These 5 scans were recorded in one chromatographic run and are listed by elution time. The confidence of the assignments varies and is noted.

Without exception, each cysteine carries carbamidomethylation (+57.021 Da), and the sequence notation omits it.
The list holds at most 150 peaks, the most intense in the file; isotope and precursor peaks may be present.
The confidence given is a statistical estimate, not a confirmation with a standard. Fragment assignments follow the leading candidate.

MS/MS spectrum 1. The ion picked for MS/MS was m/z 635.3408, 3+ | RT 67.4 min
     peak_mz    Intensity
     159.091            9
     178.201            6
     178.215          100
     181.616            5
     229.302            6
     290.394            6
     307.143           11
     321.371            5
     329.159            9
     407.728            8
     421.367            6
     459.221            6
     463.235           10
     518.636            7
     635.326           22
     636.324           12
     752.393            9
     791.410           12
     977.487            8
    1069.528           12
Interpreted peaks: y2 +CK at 307.14; y4 +GV at 463.24; y7 +NTL at 791.41; y8 +W at 977.49; b3 +DK(+114.04)T at 459.22; b5++ +IK(+114.04) at 407.73; imm(W) at 159.09
Peptide: DK(+114.04)TIK(+114.04)LWNTLGVCK, 40%

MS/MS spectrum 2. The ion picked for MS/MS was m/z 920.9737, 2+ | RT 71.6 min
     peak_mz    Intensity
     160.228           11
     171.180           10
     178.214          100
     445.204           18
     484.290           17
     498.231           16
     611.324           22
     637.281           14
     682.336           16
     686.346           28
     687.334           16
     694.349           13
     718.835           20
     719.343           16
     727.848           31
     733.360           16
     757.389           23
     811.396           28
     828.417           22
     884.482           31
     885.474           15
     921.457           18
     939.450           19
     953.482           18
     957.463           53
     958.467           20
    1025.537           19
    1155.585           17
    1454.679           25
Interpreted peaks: y10 at 884.48; b3 +DSK(+114.04) at 445.20; b6 +GLA at 686.35; b7 +A at 757.39; b8 +A at 828.42; b9 +E at 957.46; b15 at 1454.68; b15++ at 727.85; b8-NH3 at 811.40; b9-H2O at 939.45; b15-H2O++ at 718.84; int(K(+114.04)GLA) at 484.29; int(PTANGG) at 498.23; b15-H2O++ iso1 at 719.34; b9 iso1 at 958.47
Peptide: DSK(+114.04)GLAAAEPTANGGLALA, 90%

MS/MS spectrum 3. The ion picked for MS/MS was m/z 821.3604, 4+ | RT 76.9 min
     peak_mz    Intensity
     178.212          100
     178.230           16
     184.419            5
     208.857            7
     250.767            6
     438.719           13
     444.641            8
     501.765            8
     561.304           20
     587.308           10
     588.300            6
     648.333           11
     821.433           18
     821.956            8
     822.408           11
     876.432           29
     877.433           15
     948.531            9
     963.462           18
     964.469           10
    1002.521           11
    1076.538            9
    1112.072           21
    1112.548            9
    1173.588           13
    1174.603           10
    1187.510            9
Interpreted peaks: y5 at 561.30; y6 +S at 648.33; y8 +PM at 876.43; y8++ at 438.72; y9 +S at 963.46; y10 +L at 1076.54; y11 +P at 1173.59; y11++ at 587.31; y8 iso1 at 877.43; y9 iso1 at 964.47
Peptide: DCGSQK(+114.04)YAYFN(+0.98)GCSSPTAPLSPMSPPGYK, 55%

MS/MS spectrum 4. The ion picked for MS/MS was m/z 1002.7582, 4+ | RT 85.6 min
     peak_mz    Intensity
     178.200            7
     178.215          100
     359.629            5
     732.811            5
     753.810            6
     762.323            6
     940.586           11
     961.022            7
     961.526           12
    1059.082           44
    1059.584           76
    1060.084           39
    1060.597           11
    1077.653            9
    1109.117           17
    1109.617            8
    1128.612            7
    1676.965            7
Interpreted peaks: y7 at 940.59; y8 +H at 1077.65; y17++ at 961.02; y19++ +PV at 1059.08; y17++ iso1 at 961.53; y19++ iso1 at 1059.58; y19++ iso2 at 1060.08
Peptide: GAGFNQNN(+0.98)GAGSENFGLGVVPVSASPSSVEVHPVLEK(+114.04)LK, 35% / GAGFNQNNGAGSEN(+0.98)FGLGVVPVSASPSSVEVHPVLEK(+114.04)LK, 5% / GAGFNQN(+0.98)NGAGSENFGLGVVPVSASPSSVEVHPVLEK(+114.04)LK, 5% / GAGFN(+0.98)QNNGAGSENFGLGVVPVSASPSSVEVHPVLEK(+114.04)LK, 5%

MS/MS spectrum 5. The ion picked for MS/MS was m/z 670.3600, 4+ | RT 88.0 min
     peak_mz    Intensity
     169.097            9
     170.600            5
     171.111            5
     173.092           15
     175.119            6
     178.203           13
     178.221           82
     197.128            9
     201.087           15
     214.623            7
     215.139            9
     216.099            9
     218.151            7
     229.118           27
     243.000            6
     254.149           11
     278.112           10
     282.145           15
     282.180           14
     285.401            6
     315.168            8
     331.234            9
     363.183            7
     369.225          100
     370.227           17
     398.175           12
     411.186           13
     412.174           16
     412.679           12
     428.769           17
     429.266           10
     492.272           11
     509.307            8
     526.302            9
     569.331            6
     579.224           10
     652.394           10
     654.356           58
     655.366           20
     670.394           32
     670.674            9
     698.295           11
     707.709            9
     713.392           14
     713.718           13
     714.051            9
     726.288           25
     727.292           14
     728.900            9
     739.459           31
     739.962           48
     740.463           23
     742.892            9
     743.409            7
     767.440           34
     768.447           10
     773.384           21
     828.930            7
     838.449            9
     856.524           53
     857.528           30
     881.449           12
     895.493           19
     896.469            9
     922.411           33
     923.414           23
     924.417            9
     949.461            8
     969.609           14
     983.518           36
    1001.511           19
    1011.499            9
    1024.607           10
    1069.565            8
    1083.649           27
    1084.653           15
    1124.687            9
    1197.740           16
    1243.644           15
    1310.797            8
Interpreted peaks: y2 +AK at 218.15; y3 +L at 331.23; y7 at 856.52; y7++ at 428.77; y8 +L at 969.61; y9 +N at 1083.65; y13++ at 739.46; y21+++ at 838.45; b4 at 579.22; b5 +F at 726.29; b6++ +P at 412.17; b7 +V at 922.41; a5 at 698.30; int(PAL) at 282.18; int(PALLN) at 509.31; int(PK(+114.04)SV) at 526.30; b6++ iso1 at 412.68; b5 iso1 at 727.29; y13++ iso1 at 739.96; y13++ iso2 at 740.46; y7 iso1 at 857.53; b7 iso1 at 923.41; b7 iso2 at 924.42; y9 iso1 at 1084.65
Peptide: YYHDFPVYNPALLNLPK(+114.04)SVLAK isolated at M+2, 85% / YYHDFPVYNPALLNLPKSVLAK(+114.04) isolated at M+2, 10% / YYHDFPVYN(+0.98)PALLNLPK(+114.04)SVLAK isolated at M+1, 5%

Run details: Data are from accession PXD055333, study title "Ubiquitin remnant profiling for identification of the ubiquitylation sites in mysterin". Derived from Homo sapiens. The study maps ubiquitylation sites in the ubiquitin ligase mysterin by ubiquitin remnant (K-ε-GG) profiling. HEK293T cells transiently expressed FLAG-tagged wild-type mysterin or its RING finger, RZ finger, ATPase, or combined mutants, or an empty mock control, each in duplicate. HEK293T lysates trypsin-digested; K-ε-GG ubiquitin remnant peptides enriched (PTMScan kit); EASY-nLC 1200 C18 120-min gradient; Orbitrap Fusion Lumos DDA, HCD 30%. The proteins had been digested by trypsin. Mass spectrometer Orbitrap Fusion Lumos, fragmentation HCD.